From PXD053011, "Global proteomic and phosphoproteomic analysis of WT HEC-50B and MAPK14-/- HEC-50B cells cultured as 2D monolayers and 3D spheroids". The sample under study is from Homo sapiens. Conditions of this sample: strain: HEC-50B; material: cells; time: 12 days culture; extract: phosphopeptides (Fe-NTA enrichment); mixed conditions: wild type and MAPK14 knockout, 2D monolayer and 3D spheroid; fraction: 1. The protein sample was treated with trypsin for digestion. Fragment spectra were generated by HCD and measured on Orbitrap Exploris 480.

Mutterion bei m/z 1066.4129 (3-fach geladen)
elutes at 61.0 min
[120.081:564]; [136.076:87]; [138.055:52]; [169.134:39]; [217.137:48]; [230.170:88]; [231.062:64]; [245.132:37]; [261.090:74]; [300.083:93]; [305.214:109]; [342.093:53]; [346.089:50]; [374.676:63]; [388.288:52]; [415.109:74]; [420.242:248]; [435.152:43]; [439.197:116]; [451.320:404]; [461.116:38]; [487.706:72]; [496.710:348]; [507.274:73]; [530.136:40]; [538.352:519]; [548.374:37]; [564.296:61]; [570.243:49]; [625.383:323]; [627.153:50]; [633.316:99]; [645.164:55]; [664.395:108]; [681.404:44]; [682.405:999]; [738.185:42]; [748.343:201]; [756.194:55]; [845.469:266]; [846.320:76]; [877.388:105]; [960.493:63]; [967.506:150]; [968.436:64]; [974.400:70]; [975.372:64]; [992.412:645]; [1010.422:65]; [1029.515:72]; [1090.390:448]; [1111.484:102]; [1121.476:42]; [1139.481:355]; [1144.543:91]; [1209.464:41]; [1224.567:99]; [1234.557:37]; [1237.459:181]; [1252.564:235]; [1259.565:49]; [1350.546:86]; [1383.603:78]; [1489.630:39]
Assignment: [TMTpro]-DSGS[Phospho]DEDFLMEDDDDS[Phospho]DYGSSK[TMTpro] - secure, 99%
Modifications: a TMTpro tag on the N-terminus, phosphorylation on S4, phosphorylation on S16 and a TMTpro tag on K22 | Molecular formula: C112[13C]14H189N25[15N]4O61P2S | Theoretical neutral mass: 3196.2126 Da | Share of listed intensity explained: 77% | Bonds covered: 14 of 21 | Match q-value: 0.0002 | Source protein: Nuclear ubiquitous casein and cyclin-dependent kinase substrate 1 (NUCKS1, Q9H1E3) | Residues: 129-150 | Residues whose order the peaks leave open: S4-D5, M10-S16
Peak labels: [(120.081, "F immonium"), (136.076, "Y immonium"), (217.137, "int. LM-CO"), (231.062, "int. DD"), (245.132, "int. LM"), (261.090, "int. ME"), (305.214, "whole tag"), (346.089, "int. DDD"), (420.242, "b1+"), (451.320, "y1+"), (461.116, "int. DDDD"), (507.274, "b2+"), (538.352, "y2+"), (564.296, "b3+"), (625.383, "y3+"), (633.316, "b4-H3PO4+"), (664.395, "y4-H2O+"), (682.405, "y4+"), (748.343, "b5-H3PO4+"), (845.469, "y5+"), (846.320, "b5+"), (877.388, "b6-H3PO4+"), (960.493, "y6+"), (975.372, "b6+"), (992.412, "b7-H3PO4+"), (1029.515, "y7-H3PO4+"), (1090.390, "b7+"), (1139.481, "b8-H3PO4+"), (1144.543, "y8-H3PO4+"), (1209.464, "a8+"), (1237.459, "b8+"), (1252.564, "b9-H3PO4+"), (1259.565, "y9-H3PO4+"), (1350.546, "b9+"), (1383.603, "b10-H3PO4+"), (1489.630, "y11-H3PO4+")]